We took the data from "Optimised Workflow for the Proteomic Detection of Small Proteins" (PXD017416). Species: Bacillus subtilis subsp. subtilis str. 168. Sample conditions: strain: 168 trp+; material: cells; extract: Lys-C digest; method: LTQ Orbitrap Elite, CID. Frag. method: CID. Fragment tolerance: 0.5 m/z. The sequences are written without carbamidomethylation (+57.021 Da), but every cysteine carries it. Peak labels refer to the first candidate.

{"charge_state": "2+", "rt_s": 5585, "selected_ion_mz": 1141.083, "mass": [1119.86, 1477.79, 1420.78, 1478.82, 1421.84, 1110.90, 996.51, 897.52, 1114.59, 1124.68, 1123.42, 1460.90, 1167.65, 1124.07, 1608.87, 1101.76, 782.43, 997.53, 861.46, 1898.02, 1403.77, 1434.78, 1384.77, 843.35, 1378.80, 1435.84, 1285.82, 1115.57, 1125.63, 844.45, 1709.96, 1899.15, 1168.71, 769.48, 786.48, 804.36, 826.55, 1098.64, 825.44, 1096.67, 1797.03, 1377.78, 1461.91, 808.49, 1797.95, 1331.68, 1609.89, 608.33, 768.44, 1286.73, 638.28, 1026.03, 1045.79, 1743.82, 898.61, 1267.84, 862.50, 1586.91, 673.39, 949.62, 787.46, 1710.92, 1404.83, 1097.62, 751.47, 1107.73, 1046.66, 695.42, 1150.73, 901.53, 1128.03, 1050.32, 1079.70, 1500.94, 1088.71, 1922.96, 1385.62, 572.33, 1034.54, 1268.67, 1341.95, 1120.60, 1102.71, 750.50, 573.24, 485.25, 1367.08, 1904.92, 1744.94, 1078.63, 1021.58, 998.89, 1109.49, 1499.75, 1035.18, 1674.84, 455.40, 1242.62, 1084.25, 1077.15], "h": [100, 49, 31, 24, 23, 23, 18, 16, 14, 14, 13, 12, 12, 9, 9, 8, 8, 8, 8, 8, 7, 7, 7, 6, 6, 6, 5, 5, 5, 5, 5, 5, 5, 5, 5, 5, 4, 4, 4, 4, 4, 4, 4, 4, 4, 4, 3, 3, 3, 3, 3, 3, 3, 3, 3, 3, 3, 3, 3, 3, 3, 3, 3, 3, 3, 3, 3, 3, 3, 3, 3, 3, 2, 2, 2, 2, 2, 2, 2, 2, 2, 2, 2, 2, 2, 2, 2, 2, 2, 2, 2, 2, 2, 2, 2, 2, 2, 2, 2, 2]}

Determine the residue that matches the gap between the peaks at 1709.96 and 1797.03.
The residue matching the gap of 87.07 is serine (S), residue mass 87.03.

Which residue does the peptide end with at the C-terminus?
Lysine (K).

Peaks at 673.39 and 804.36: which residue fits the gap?
The gap amounts to 130.97; the matching residue is methionine (M) at residue mass 131.04.

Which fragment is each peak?
608.33 (y5), 695.42 (y6 +S), 782.43 (y7 +S), 897.52 (y8 +D), 996.51 (y9 +V), 1167.65 (y10 +K(+43.01)), 1420.78 (y13 +PGV), 1477.79 (y14 +G), 1608.87 (y15 +M), 1709.96 (y16 +T), 1797.03 (y17 +S), 1898.02 (y18 +T), 949.62 (y18(2+)), 1034.54 (y20(2+) +AV), 485.25 (b5), 572.33 (b6 +S), 673.39 (b7 +T), 804.36 (b8 +M), 861.46 (b9 +G), 1114.59 (b12 +PGV), 1285.82 (b13 +K(+43.01)), 1384.77 (b14 +V), 1499.75 (b15 +D), 1586.91 (b16 +S), 1403.77 (y13-NH3), 1460.90 (y14-NH3), 786.48 (b8-H2O), 843.35 (b9-H2O), 1096.67 (b12-H2O), 1904.92 (b19-NH3), 862.50 (b9+i), 898.61 (y8+i), 1115.57 (b12+i), 1168.71 (y10+i), 1286.73 (b13+i), 1385.62 (b14+i), 1404.83 (y13-NH3+i), 1421.84 (y13+i), 1461.91 (y14-NH3+i), 1478.82 (y14+i), 1609.89 (y15+i), 1710.92 (y16+i), 1797.95 (y17+i), 1899.15 (y18+i)

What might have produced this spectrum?
  NVAVTSTMGPGVK(+43.01)VDSSTFNVK (prob. 0.90)

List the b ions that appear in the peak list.
b5, b6, b7, b8, b9, b12, b13, b14, b15 and b16.

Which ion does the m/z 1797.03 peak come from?
m/z 1797.03 is assigned as y17, that is, the last 17 residues (STMGPGVKVDSSTFNVK), charge 1+.

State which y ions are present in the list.
y5, y6, y7, y8, y9, y10, y13, y14, y15, y16, y17, y18 and y20.

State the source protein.
Large ribosomal subunit protein uL1 (rplA, Q06797), residues 211 to 232.